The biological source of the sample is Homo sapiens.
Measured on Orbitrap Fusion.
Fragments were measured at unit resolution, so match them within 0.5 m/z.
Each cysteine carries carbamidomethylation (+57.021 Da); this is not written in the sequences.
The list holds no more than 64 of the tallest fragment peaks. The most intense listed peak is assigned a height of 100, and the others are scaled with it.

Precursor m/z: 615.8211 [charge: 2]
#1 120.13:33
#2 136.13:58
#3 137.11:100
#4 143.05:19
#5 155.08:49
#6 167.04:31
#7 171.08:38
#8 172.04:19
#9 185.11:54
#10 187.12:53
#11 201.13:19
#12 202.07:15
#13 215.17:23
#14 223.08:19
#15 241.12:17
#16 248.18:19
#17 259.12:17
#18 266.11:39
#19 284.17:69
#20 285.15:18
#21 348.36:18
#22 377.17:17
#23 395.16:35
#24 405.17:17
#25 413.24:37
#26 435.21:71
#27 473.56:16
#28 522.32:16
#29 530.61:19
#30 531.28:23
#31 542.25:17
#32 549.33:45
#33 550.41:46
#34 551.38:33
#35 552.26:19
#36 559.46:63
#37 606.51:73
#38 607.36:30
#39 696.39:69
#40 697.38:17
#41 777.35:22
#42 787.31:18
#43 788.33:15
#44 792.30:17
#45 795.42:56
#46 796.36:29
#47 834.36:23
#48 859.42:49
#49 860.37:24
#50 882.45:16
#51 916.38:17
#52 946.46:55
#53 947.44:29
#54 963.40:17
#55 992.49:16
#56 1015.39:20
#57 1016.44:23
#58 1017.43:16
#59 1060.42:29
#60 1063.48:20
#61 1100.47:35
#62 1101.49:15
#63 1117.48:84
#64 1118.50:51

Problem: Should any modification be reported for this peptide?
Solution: The answer is yes: a heavy SILAC label on K7 and a heavy SILAC label on K10.

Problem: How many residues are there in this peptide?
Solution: 10 amino acid residues.

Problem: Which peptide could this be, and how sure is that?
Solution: IGNSYFK(+8.01)EEK(+8.01) [99%]

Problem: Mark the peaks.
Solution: 137.11: y1-H2O, 1117.48: y9, 606.51: precursor-H2O++, 696.39: y5, 284.17: y2, 559.46: y9++, 136.13: Y immonium, 946.46: y7, 1118.50: y9 isotope, 859.42: y6, 155.08: y1, 549.33: y4, 171.08: b2, 413.24: y3, 120.13: F immonium, 1060.42: y8, 860.37: y6 isotope, 143.05: a2, 285.15: b3, 697.38: y5 isotope

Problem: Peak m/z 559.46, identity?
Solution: The signal at m/z 559.46 corresponds to y9++, namely the last 9 residues (GNSYFKEEK), charge 2+.

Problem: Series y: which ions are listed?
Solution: y1, y2, y3, y4, y5, y6, y7, y8 and y9.